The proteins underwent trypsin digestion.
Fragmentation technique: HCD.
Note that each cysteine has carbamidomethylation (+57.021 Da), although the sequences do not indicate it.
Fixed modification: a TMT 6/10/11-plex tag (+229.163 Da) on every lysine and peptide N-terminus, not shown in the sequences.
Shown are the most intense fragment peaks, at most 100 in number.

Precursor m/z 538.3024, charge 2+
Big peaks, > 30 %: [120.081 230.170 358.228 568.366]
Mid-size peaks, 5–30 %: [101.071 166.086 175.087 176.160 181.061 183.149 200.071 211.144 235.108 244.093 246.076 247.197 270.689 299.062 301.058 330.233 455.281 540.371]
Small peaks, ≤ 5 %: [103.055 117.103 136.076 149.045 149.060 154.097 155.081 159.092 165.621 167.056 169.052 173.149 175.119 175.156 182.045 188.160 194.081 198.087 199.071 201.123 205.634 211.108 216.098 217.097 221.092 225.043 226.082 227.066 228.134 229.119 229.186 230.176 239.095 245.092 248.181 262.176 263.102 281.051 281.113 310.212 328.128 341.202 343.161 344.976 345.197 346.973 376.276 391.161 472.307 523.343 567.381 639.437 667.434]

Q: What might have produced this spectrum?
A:
1. QPIVQDF	0.98

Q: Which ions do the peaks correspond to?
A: immonium Q (101.071) | immonium F (120.081) | y1 (166.086) | internal PI-CO (183.149) | internal PI (211.144) | internal QD-CO (216.098) | internal VQ (228.134) | tag ion (230.170) | internal QD (244.093) | y2-H2O (263.102) | y2 (281.113) | internal PIV (310.212) | a1 (330.233) | internal VQD (343.161) | b1 (358.228) | y3-H2O (391.161) | b2 (455.281) | a3 (540.371) | b3 (568.366) | a4 (639.437) | b4 (667.434)

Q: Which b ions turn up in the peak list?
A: b1, b2, b3 and b4.